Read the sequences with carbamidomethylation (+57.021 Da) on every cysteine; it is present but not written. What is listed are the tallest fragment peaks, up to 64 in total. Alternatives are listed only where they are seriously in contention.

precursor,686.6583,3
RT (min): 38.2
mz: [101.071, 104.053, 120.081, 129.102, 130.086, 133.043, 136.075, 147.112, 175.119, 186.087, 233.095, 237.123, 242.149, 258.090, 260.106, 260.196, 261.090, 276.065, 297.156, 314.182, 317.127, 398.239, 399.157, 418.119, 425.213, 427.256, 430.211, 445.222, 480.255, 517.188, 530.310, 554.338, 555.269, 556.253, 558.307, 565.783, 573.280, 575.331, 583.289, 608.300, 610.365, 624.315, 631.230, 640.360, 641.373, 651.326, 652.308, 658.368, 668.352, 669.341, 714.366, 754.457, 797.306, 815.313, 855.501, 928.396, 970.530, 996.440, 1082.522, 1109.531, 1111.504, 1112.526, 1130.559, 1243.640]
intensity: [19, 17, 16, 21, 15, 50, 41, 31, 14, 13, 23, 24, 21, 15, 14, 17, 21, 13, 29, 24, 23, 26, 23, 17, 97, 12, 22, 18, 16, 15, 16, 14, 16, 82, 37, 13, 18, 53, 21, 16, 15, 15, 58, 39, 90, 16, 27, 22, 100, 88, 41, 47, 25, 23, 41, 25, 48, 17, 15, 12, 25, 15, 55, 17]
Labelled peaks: {"147.112": "y1", "398.239": "y4", "554.338": "y5", "641.373": "y6", "754.457": "y7", "855.501": "y8", "970.530": "y9", "1130.559": "y10", "565.783": "y10^2", "1243.640": "y11", "714.366": "y13^2", "258.090": "b2", "418.119": "b3", "517.188": "b4", "631.230": "b5", "815.313": "b7", "928.396": "b8", "129.102": "y1-H2O", "130.086": "y1-NH3", "797.306": "b7-H2O", "133.043": "a1"}
Sequence: CPCVNPSLCDTISRPPGK - 0.98
Molecular formula: C84H140N26O28S3; Error: +1.9 ppm; Share of listed intensity explained: 37%; Protein match: Di-N-acetylchitobiase (LOC116293825, A0A6P8HN95); Order not fixed by the main ion series: C1-P2, P6-S7, P15-G17

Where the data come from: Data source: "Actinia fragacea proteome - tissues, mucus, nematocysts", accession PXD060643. This sample is of Actinia fragacea origin. Sample conditions: material: nematocysts; extract: SDT buffer protein extract, trypsin digest. Digestion enzyme: trypsin. MS/MS acquired on Q Exactive HF.